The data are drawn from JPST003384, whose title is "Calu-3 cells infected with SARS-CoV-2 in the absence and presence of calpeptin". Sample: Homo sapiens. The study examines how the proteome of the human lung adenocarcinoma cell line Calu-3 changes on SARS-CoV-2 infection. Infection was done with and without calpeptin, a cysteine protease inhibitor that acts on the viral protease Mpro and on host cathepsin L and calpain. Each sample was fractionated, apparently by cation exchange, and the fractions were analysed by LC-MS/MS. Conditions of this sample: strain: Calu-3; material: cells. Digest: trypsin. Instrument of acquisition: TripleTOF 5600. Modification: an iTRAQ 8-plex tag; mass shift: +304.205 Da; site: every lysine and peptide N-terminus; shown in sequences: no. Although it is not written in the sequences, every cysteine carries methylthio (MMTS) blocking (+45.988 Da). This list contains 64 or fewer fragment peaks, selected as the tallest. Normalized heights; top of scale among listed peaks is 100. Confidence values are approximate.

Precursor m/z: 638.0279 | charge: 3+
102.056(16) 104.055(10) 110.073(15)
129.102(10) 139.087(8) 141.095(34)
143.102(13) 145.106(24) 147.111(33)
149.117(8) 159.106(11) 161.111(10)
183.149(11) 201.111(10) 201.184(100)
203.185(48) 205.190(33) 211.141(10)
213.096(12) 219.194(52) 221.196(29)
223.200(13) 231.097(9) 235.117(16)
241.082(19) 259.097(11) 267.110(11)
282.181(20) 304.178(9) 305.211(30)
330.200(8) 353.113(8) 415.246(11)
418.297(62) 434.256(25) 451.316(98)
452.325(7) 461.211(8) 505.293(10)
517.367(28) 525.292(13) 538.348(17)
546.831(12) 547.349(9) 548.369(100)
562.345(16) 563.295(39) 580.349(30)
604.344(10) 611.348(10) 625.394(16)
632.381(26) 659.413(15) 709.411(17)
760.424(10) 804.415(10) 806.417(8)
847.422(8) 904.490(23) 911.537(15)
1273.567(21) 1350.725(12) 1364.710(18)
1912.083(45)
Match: LVDQSGPPHEPK, 99%
Modifications: only the fixed ones; Elemental formula: C71[13C]14H138N22[15N]2O25; Mass error: -3.0 ppm; Cleavages seen: 7 of 11; Observed mass: 1911.062 Da
What each peak is: 451.32 y1; 548.37 y2; 911.54 y5; 418.30 b1; 517.37 b2; 632.38 b3; 904.49 b6; 1364.71 b10; 659.41 y3-H2O; 330.20 y3-H2O^2; 1912.08 prec; 461.21 int. PPHE; 102.06 immonium E; 110.07 immonium H; 305.21 intact tag